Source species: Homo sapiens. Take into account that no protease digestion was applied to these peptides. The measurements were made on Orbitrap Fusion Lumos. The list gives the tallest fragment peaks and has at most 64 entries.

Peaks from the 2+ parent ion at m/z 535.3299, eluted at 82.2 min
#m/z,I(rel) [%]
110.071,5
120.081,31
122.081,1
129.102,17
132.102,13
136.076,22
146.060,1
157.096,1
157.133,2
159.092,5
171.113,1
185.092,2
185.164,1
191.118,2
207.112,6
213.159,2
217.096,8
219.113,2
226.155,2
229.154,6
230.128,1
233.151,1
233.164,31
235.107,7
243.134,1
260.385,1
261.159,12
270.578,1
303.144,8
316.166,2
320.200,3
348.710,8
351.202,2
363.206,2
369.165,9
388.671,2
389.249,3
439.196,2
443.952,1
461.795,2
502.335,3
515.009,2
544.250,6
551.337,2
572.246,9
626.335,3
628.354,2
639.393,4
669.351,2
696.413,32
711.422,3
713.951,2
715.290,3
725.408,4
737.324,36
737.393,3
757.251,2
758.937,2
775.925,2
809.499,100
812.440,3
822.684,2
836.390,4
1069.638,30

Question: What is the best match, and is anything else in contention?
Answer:
1. FILGHLRTL (confident)

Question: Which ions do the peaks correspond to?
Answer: {"imm H": 110.071, "imm F": 120.081, "y1+": 132.102, "internal LG": 171.113, "y2+": 233.151, "a2+": 233.164, "b2+": 261.159, "y5++": 320.200, "y6++": 348.710, "y3+": 389.249, "y8++": 461.795, "y4+": 502.335, "y5+": 639.393, "y6+": 696.413, "y7+": 809.499}